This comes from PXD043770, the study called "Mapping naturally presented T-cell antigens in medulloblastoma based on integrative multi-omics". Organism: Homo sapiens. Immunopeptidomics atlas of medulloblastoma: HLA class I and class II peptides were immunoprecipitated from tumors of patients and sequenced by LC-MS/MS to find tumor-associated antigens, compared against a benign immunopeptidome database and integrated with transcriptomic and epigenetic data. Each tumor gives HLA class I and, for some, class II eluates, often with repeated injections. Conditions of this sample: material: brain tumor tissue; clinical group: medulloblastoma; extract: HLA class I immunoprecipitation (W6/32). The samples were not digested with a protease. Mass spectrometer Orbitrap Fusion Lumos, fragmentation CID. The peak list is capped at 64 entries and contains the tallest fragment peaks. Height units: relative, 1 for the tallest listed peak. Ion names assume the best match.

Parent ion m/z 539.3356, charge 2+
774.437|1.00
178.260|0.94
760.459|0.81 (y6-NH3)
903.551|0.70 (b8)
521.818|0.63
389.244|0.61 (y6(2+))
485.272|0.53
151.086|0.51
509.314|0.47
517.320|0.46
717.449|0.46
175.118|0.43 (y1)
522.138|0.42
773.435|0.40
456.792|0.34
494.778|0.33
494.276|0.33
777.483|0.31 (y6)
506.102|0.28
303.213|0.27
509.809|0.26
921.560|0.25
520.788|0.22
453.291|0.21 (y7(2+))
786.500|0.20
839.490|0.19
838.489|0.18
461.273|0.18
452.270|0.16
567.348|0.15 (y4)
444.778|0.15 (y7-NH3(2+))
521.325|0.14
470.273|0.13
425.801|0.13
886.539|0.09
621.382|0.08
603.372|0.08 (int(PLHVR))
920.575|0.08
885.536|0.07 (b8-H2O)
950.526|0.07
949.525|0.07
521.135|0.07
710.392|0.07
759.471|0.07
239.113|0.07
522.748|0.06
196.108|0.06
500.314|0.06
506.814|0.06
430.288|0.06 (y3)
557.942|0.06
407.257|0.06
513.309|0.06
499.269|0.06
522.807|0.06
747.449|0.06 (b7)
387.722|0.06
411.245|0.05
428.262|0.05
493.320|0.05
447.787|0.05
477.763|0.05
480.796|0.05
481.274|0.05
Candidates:
#1 ATKPLHVRR (99%)
Mods: none
Molecular formula: C47H84N18O11
Bond coverage: 6 of 8
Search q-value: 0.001
Precursor neutral mass: 1076.657 Da
Order taken from the database: A1-T2, P4-L5